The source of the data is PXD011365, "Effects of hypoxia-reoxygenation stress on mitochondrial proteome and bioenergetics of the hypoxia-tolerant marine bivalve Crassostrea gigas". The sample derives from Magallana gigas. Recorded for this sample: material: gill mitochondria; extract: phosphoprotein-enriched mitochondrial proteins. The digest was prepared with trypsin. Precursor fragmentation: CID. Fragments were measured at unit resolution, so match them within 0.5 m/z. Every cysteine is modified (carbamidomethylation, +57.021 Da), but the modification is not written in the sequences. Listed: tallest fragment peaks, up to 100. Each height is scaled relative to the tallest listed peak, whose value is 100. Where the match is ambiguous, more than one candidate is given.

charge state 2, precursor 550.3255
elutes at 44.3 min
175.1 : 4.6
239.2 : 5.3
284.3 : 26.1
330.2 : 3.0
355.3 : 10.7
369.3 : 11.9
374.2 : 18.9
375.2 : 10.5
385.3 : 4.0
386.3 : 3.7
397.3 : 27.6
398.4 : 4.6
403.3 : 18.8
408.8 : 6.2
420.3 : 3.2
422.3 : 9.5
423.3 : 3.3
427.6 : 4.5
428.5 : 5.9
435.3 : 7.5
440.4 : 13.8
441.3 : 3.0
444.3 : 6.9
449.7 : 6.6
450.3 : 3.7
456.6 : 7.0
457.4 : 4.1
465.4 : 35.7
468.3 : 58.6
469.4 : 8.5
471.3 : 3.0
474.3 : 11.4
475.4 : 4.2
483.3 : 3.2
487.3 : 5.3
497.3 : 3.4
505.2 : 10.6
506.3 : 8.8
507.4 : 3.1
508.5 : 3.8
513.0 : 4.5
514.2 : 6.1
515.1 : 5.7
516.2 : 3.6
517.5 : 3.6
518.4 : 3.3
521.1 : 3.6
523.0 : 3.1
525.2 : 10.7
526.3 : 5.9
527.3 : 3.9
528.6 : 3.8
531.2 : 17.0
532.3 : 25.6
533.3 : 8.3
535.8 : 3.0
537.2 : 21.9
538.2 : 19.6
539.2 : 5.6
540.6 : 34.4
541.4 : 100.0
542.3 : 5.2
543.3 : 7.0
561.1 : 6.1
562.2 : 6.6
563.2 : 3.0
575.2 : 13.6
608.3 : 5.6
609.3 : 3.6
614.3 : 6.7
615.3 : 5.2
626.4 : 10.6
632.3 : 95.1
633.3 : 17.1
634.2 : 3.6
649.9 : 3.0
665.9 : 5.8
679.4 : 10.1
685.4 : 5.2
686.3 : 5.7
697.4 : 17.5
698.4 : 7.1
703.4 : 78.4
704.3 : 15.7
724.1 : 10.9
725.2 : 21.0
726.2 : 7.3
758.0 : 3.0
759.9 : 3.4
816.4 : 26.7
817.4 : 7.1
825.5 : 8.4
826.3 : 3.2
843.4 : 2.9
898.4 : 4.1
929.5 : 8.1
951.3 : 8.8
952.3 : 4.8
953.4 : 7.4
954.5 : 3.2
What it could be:
  GILIAGTAQQK	very strong
Mods: none
Elemental formula: C48H86N14O15
Error: -3.0 ppm
Intensity explained: 58%
Cleavages seen: 9 of 10
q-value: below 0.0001
Measured neutral mass: 1098.636 Da
Stretches of unproven order: G1-I2
Fragment assignments:
403.3,y3
474.3,y4
575.2,y5
632.3,y6
703.4,y7
816.4,y8
929.5,y9
465.4,y9++
284.3,b3
397.3,b4
468.3,b5
525.2,b6
626.4,b7
697.4,b8
825.5,b9
953.4,b10
614.3,y6-H2O
685.4,y7-H2O
686.3,y7-NH3
450.3,b5-H2O
608.3,b7-H2O
679.4,b8-H2O
369.3,a4
541.4,p-H2O++
398.4,b4 iso1
469.4,b5 iso1
475.4,y4 iso1
633.3,y6 iso1
698.4,b8 iso1
704.3,y7 iso1
817.4,y8 iso1
826.3,b9 iso1
954.5,b10 iso1